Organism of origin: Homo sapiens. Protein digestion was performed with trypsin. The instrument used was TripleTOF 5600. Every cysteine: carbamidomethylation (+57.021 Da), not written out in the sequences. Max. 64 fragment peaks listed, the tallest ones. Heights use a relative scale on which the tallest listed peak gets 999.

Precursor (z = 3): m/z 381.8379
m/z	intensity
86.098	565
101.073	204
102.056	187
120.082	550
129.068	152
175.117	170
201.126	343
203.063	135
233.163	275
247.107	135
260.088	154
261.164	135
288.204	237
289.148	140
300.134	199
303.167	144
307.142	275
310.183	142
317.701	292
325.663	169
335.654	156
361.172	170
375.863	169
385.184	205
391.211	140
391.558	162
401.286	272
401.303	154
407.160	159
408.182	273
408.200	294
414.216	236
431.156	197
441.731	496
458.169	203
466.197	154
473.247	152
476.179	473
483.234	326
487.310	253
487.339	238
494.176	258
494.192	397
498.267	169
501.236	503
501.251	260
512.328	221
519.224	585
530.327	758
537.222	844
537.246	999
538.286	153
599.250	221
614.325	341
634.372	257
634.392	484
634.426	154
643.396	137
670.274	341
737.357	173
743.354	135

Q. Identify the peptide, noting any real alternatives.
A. SDGFSIETCK [secure, 98%]

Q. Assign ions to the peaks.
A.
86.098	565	imm. L/I
101.073	204	?
102.056	187	imm. E
120.082	550	imm. F
129.068	152	?
175.117	170	?
201.126	343	?
203.063	135	b2
233.163	275	?
247.107	135	?
260.088	154	b3
261.164	135	?
288.204	237	?
289.148	140	?
300.134	199	?
303.167	144	?
307.142	275	y2
310.183	142	?
317.701	292	?
325.663	169	y5(2+)
335.654	156	?
361.172	170	?
375.863	169	?
385.184	205	?
391.211	140	?
391.558	162	?
401.286	272	?
401.303	154	?
407.160	159	b4
408.182	273	?
408.200	294	?
414.216	236	?
431.156	197	?
441.731	496	?
458.169	203	?
466.197	154	a5
473.247	152	?
476.179	473	b5-H2O
483.234	326	?
487.310	253	?
487.339	238	?
494.176	258	?
494.192	397	b5
498.267	169	?
501.236	503	?
501.251	260	?
512.328	221	?
519.224	585	y4-H2O
530.327	758	?
537.222	844	?
537.246	999	?
538.286	153	?
599.250	221	?
614.325	341	?
634.372	257	?
634.392	484	?
634.426	154	?
643.396	137	?
670.274	341	?
737.357	173	y6
743.354	135	?